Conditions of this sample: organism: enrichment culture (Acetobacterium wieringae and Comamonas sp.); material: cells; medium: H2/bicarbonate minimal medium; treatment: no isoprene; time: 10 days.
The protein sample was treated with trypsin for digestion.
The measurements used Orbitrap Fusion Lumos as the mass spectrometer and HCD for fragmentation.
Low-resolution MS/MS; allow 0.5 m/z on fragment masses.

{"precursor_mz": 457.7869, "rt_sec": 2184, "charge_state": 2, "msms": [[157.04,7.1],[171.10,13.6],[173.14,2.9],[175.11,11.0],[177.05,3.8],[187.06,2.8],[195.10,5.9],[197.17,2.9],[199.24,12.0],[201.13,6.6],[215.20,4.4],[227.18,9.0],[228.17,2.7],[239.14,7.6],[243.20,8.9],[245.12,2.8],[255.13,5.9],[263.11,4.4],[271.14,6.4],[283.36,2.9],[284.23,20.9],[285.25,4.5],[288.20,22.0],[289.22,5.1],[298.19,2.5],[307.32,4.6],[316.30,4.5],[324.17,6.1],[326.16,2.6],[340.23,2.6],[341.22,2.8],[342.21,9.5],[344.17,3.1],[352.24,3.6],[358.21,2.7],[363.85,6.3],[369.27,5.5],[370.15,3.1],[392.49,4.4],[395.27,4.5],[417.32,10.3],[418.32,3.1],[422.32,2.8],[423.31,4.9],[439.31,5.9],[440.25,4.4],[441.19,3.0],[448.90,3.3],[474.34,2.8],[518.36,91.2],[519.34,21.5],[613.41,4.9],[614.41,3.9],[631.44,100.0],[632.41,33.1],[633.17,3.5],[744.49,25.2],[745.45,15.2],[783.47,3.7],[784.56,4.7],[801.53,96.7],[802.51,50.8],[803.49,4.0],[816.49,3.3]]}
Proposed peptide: LGLLTELR
Probability correct: 0.99
Molecular formula: C41H75N11O12
Calculated mass: 913.5597 Da
Mass error: -0.5 ppm
Backbone bonds with an ion: 7 of 7
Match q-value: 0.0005
Interpreted peaks: {"b2+": 171.10, "y1+": 175.11, "b3+": 284.23, "y2+": 288.20, "a4+": 369.27, "y3+": 417.32, "y3+ iso1": 418.32, "y4+": 518.36, "y4+ iso1": 519.34, "y5-H2O+": 613.41, "y5+": 631.44, "y5+ iso1": 632.41, "y6+": 744.49, "y6+ iso1": 745.45, "y7-H2O+": 783.47, "y7+": 801.53, "y7+ iso1": 802.51}